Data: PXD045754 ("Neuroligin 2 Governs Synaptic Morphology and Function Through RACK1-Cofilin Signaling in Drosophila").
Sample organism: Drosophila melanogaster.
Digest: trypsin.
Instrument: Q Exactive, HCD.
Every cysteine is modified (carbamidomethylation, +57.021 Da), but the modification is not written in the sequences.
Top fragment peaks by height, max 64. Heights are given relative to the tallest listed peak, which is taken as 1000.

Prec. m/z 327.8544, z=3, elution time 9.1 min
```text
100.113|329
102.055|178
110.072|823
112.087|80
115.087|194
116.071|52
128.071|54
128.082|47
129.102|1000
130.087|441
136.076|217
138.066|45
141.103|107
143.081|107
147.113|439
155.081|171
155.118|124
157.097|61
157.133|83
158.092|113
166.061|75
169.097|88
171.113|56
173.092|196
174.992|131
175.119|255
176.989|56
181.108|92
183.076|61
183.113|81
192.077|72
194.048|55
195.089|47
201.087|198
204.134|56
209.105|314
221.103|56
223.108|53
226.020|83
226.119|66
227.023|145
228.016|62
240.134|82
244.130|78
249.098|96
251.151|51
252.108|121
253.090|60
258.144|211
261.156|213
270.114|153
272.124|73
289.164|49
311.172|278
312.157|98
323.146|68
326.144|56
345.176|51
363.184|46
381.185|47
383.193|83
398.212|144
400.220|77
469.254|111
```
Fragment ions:
102.055: imm. E
110.072: imm. H
129.102: y1-H2O+
130.087: y1-NH3+
147.113: y1+
183.113: b2-NH3+
244.130: y2-NH3+
261.156: y2+
272.124: internal AEA
311.172: b3-H2O+
312.157: b3-NH3+
323.146: internal AHN
381.185: y3-NH3+
383.193: b4-NH3+
398.212: y3+
400.220: b4+
469.254: y4+
Best hit: KAEAIAHNK
Certainty: 0.99
Modified residues: none
Molecular formula: C42H72N14O13
Theoretical neutral mass: 980.5403 Da
Error: +1.1 ppm
Matched intensity: 46%
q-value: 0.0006
Measured neutral mass: 980.541 Da